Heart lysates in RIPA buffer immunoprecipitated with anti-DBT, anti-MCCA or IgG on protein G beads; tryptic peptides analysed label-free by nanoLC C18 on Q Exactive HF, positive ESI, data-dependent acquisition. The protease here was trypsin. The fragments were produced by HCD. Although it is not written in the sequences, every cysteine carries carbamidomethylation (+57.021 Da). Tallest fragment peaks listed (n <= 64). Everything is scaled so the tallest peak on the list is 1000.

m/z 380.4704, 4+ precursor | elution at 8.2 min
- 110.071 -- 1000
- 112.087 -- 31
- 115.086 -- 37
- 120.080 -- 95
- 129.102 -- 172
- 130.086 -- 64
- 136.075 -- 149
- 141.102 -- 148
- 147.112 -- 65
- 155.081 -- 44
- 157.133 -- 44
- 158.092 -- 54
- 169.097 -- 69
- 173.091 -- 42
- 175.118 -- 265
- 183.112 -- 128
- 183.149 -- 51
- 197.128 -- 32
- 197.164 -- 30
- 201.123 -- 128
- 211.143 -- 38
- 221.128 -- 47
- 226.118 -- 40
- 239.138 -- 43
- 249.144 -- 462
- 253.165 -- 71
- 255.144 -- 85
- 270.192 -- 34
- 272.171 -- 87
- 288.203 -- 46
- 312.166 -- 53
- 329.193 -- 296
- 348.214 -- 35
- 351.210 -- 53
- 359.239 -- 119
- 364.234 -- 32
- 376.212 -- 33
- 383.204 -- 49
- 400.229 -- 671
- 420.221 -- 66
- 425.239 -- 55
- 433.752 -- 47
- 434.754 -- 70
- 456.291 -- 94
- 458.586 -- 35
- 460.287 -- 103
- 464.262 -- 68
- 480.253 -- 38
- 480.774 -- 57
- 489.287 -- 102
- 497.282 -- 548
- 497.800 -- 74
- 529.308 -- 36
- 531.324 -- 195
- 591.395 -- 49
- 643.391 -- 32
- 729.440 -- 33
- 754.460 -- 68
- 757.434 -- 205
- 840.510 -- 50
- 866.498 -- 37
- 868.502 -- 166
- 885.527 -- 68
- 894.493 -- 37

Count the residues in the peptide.
Residues: 13.

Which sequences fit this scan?
KLRPLYNHPAGPR, probability 99%

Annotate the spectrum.
imm. H = 110.071; imm. R-NH3 = 112.087; imm. Y = 136.075; internal PA-CO = 141.102; internal GP = 155.081; y1-NH3 = 158.092; internal PA = 169.097; y1 = 175.118; internal PL-CO = 183.149; internal PL = 211.143; internal PAG = 226.118; y5(2+) = 249.144; y2-NH3 = 255.144; internal LR = 270.192; y2 = 272.171; y3-NH3 = 312.166; y3 = 329.193; parent-NH3(4+) = 376.212; y4-NH3 = 383.204; y4 = 400.229; b7-NH3(2+) = 434.754; y12(3+) = 464.262; y5-NH3 = 480.253; y5 = 497.282; b5-NH3 = 591.395; b6-NH3 = 754.460; b7-NH3 = 868.502; b7 = 885.527

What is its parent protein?
Mitochondrial pyruvate carrier 2 (Mpc2, Q9D023), residues 27 to 39.